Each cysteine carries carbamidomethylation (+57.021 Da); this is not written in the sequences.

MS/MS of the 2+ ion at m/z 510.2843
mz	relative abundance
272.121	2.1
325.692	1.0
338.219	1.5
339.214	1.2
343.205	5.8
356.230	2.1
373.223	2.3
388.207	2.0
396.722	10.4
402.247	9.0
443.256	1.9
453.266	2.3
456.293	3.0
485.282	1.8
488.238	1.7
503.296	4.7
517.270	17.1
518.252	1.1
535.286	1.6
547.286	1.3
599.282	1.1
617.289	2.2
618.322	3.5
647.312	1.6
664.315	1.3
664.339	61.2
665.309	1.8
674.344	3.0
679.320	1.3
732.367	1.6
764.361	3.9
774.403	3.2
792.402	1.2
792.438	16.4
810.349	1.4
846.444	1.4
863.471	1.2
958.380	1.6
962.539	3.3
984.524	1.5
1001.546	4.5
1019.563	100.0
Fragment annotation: 402.25 -> y4, 517.27 -> y5 +D, 664.34 -> y6 +F, 792.44 -> y7 +K, 396.72 -> y7++, 453.27 -> y8++ +L, 962.54 -> y9 +G, 356.23 -> b4, 503.30 -> b5 +F, 618.32 -> b6 +D, 774.40 -> b8 +GV, 647.31 -> y6-NH3, 388.21 -> y7-NH3++, 338.22 -> b4-H2O, 485.28 -> b5-H2O, 1019.56 -> prec, 272.12 -> int(DGV)
Peptide call: GGLKFDGVAR (high)
Error: -1.9 ppm
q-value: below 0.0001
Protein: Type I protein secretion ATP-binding protein RsaD (rsaD, A0A0H3C5F7)
Taxon: Caulobacter vibrioides
Neutral mass: 1018.554 Da
Order not shown by the fragments: G7-V8, A9-R10

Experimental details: The sample is from Caulobacter vibrioides NA1000. The sample: strain: NA1000; medium: PYE. The proteins underwent trypsin digestion. Instrument = timsTOF Pro.